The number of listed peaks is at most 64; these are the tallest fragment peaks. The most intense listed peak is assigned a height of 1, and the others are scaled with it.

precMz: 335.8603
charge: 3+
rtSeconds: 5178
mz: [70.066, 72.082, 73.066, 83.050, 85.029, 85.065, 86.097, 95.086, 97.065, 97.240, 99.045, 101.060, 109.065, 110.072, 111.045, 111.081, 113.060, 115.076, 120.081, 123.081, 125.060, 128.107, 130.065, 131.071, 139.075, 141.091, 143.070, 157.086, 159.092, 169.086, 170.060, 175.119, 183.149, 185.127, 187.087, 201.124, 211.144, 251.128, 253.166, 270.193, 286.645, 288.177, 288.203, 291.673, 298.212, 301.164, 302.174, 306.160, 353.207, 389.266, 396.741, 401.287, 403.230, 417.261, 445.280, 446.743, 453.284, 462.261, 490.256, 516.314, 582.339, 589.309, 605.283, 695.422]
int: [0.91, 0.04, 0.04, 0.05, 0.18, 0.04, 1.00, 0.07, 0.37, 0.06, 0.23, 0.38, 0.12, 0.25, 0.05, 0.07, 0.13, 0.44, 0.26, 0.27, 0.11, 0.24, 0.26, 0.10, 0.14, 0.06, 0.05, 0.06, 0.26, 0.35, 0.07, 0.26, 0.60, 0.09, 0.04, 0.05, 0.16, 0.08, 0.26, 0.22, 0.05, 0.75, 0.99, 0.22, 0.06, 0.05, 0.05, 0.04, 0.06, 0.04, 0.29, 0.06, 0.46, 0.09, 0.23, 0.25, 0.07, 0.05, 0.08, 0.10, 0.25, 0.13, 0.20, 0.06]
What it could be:
#1 IRFWDIR (0.99)
PTMs: none
Formula: C48H72N14O10
Calculated mass: 1004.5556 Da
Mass error: +3.5 ppm
Share of listed intensity explained: 35%
Bond coverage: 6 of 6
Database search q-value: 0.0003
Observed mass: 1004.559 Da
Order taken from the database: none
Ions assigned:
175.12 → y1+
288.20 → y2+
403.23 → y3+
589.31 → y4+
446.74 → y6++
270.19 → b2+
417.26 → b3+
302.17 → b4++
286.65 → y4-NH3++
253.17 → b2-NH3+
389.27 → a3+
490.26 → int. RFW
605.28 → int. RFWD
86.10 → L/I immonium
120.08 → F immonium
159.09 → W immonium

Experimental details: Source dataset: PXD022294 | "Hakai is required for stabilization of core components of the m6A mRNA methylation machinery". Sample from Drosophila melanogaster. Sample conditions: strain: S2R+; material: cells; silac mix: Hakai knockdown (heavy) vs lacZ control knockdown (light), forward. Proteins were cut into peptides with trypsin. Acquisition details: instrument Q Exactive Plus, fragmentation HCD.